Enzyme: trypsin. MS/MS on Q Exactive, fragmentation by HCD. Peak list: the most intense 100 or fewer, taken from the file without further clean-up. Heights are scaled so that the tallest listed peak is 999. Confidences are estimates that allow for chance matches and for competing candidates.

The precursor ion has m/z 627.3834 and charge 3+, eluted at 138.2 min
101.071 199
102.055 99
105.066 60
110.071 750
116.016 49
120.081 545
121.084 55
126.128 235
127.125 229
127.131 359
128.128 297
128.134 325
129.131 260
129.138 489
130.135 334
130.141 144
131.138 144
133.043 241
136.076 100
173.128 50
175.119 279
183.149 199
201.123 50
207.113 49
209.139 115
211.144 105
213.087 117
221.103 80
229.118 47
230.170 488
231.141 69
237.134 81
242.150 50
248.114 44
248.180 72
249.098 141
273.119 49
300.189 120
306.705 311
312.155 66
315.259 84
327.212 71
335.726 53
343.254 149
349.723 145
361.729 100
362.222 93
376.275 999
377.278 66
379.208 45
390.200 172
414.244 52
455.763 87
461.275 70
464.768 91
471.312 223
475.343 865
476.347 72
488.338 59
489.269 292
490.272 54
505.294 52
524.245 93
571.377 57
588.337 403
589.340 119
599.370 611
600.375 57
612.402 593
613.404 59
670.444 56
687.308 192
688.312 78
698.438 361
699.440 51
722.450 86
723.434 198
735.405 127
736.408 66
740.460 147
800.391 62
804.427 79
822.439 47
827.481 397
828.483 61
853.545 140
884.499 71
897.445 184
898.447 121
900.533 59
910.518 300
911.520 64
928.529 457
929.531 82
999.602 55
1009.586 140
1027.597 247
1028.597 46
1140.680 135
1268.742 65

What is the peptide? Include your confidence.
[TMT6plex]-IQQVETVLQHVK[TMT6plex]
Assignment confidence: very high

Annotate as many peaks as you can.
Imm-Q	101.071
Imm-E	102.055
Imm-H	110.071
reporter ion	126.128
reporter ion	127.125
reporter ion	127.131
reporter ion	128.128
reporter ion	128.134
reporter ion	129.131
reporter ion	129.138
reporter ion	130.135
reporter ion	130.141
reporter ion	131.138
internal-TV-CO	173.128
internal-TV	201.123
internal-HV-CO	209.139
internal-VE	229.118
tag ion	230.170
internal-HV	237.134
internal-LQ	242.150
y3(2+)	306.705
a1	315.259
b1	343.254
y4-NH3(2+)	362.222
y1	376.275
y1 13C	377.278
internal-LQH	379.208
b2	471.312
y2	475.343
y2 13C	476.347
a3	571.377
b3	599.370
b3 13C	600.375
y3	612.402
y3 13C	613.404
a4	670.444
b4	698.438
b4 13C	699.440
y4-H2O	722.450
y4-NH3	723.434
y4	740.460
b5	827.481
b5 13C	828.483
y5	853.545
a6	900.533
b6-H2O	910.518
b6-H2O 13C	911.520
b6	928.529
b6 13C	929.531
a7	999.602
b7-H2O	1009.586
b7	1027.597
b7 13C	1028.597
b8	1140.680
b9	1268.742

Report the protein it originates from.
Nesprin-2 (Syne2, Q6ZWQ0), residues 1881 to 1892.

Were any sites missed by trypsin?
Missed cleavages: none.

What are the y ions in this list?
y1, y2, y3, y4 and y5.